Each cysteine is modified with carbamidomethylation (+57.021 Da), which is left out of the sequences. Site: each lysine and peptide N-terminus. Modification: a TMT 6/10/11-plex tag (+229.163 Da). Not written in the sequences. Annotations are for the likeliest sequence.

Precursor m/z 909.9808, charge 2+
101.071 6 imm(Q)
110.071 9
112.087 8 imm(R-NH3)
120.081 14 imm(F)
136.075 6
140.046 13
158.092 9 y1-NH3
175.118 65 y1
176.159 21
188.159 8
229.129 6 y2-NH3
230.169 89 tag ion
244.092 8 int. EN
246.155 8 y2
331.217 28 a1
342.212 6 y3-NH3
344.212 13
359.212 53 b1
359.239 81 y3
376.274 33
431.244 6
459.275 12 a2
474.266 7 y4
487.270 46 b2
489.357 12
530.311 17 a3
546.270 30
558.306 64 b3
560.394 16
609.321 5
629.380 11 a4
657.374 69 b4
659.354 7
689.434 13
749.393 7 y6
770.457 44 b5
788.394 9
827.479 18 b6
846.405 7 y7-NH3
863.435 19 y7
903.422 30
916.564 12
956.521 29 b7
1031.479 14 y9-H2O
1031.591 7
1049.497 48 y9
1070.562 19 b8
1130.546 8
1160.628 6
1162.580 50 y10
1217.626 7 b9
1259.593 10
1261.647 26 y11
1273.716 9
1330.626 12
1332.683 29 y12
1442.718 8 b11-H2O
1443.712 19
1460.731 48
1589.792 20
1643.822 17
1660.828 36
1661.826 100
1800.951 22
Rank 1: EQAVLGENFQDLAR [99%]
Modifications: only the fixed ones; Formula: C76[13C]4H128N21[15N]O26; Monoisotopic mass: 1817.9475 Da; Error: -0.2 ppm; Matched intensity: 63%; From protein: Transcription termination factor 3, mitochondrial (NEMVEDRAFT_v1g237922, A7RFS4); Residues: 271-284; Taxon: Nematostella vectensis; Neutral mass: 1817.947 Da; Residues the ladder does not order: none

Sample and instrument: The sample was sourced from Nematostella vectensis. For digestion, trypsin was used. Instrument | Q Exactive.